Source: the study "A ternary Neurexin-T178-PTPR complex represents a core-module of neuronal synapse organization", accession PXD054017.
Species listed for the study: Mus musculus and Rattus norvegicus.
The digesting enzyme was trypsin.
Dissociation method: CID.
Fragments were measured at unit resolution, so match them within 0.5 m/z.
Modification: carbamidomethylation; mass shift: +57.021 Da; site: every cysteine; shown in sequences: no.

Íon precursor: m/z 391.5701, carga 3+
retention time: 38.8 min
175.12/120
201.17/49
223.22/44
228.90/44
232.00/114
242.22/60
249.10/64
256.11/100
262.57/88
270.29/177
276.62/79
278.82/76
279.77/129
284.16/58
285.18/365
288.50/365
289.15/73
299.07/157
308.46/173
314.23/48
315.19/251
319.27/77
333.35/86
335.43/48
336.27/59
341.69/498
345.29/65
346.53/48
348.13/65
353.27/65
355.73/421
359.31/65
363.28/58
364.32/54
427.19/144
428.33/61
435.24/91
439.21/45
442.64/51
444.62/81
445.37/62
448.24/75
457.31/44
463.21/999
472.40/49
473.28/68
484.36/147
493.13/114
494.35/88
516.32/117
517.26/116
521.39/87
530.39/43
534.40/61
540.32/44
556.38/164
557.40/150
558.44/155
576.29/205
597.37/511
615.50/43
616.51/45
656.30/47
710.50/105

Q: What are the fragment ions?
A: 175.12: y1; 242.22: b2; 279.77: y5-H2O²⁺; 288.50: y5²⁺; 289.15: y2; 299.07: b5²⁺; 345.29: y6²⁺; 355.73: b6²⁺; 463.21: y4; 484.36: b4; 530.39: y9²⁺; 576.29: y5; 597.37: b5; 710.50: b6

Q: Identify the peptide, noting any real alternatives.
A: LKELILSSNR
Match confidence: secure
Other possibilities: none found